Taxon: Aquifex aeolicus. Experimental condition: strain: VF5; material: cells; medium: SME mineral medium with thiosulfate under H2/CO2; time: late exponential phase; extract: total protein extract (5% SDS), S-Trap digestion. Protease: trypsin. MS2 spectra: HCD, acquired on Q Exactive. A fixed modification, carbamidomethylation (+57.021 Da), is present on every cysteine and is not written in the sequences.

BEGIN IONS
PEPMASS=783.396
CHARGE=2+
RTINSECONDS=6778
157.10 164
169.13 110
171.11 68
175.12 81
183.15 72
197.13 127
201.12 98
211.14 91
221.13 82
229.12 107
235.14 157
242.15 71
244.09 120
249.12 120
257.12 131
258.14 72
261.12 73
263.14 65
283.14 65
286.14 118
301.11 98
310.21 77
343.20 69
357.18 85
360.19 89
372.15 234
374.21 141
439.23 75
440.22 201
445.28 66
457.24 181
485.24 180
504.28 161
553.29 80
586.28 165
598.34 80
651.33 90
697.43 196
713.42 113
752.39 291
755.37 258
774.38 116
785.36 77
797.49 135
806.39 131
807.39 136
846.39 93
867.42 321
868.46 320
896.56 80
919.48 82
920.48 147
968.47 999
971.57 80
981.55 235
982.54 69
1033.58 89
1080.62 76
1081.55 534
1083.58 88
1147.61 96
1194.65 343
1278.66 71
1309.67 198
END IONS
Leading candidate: AGQDLLTDTFSGNVK, probability 99%
Modified residues: none
Backbone bonds with an ion: 7 of 14
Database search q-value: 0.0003
Protein: Fructose-1,6-bisphosphate aldolase/phosphatase (fbp, O67659)
Position in protein: 92-106
Protein's organism: Aquifex aeolicus
Measured neutral mass: 1564.777 Da
Interpreted peaks: 504.28 [y5]; 752.39 [y7]; 867.42 [y8]; 968.47 [y9]; 1081.55 [y10]; 1194.65 [y11]; 1309.67 [y12]; 257.12 [b3]; 372.15 [b4]; 485.24 [b5]; 457.24 [a5]; 774.38 [prec-H2O++]; 301.11 [GQD internal]; 357.18 [QDL internal]